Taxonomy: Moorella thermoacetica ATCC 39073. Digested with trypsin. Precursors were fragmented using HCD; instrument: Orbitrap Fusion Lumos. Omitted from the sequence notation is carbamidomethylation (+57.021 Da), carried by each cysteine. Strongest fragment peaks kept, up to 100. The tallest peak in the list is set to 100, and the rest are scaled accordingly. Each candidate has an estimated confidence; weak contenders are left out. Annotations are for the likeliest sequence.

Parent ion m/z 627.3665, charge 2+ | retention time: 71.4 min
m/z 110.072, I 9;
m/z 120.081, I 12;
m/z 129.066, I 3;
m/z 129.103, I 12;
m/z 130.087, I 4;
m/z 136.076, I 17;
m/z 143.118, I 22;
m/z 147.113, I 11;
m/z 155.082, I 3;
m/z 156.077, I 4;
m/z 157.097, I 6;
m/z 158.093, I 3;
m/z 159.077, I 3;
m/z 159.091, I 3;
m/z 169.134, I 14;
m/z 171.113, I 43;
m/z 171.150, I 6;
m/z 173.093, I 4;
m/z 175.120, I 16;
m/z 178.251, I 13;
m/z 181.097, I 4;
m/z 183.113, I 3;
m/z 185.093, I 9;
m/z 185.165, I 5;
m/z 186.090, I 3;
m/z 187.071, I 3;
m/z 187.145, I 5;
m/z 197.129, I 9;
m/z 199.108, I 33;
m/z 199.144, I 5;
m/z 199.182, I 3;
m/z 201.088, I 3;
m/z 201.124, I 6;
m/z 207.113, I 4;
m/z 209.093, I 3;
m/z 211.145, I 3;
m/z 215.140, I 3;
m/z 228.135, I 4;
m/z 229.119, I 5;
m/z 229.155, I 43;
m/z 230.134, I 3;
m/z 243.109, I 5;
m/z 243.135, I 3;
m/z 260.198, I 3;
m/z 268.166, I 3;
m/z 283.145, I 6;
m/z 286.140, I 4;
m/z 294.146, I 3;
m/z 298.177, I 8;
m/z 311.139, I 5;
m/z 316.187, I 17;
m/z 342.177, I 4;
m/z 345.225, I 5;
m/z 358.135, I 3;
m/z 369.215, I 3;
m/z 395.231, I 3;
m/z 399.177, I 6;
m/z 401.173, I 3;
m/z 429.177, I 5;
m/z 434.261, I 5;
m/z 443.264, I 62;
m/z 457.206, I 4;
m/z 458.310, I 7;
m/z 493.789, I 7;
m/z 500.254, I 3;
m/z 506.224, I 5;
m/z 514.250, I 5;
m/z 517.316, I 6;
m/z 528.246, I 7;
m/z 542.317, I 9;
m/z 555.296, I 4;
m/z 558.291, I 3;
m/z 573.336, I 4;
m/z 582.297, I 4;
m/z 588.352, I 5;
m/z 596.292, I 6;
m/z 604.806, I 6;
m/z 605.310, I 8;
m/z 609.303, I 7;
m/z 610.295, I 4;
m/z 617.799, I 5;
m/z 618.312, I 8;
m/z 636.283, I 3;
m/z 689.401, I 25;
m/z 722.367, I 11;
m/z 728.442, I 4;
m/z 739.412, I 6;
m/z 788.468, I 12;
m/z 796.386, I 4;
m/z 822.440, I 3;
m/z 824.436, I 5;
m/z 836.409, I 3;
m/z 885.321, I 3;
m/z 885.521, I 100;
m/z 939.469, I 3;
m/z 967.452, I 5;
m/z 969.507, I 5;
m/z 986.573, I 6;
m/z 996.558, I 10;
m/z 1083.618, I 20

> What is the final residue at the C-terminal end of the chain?
Lysine [K].

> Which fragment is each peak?
147.113 -> y1 +K | 260.198 -> y2 +I | 517.316 -> y4 +WA | 588.352 -> y5 +A | 689.401 -> y6 +T | 788.468 -> y7 +V | 885.521 -> y8 +P | 443.264 -> y8 2+ | 986.573 -> y9 +T | 493.789 -> y9 2+ | 1083.618 -> y10 +P | 542.317 -> y10 2+ | 171.113 -> b2 +AV | 268.166 -> b3 +P | 369.215 -> b4 +T | 129.103 -> y1-H2O | 130.087 -> y1-NH3 | 434.261 -> y8-H2O 2+ | 143.118 -> a2 | 155.082 -> int(TA-H2O) | 169.134 -> int(VP-CO) | 173.093 -> int(TA) | 181.097 -> int(PT-H2O) | 183.113 -> int(VT-H2O) | 197.129 -> int(VP) | 199.108 -> int(PT) | 201.124 -> int(VT) | 298.177 -> int(VPT) | 395.231 -> int(VPTP) | 555.296 -> int(PVTAW) | 159.091 -> Imm-W

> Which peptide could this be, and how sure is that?
AVPTPVTAWAIK
How sure: 0.99

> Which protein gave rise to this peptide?
Phosphoglucomutase (Moth_0221, Q2RLY3), residues 77 to 88; it is shared, with other genes numbering 1.

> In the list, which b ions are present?
b2, b3 and b4.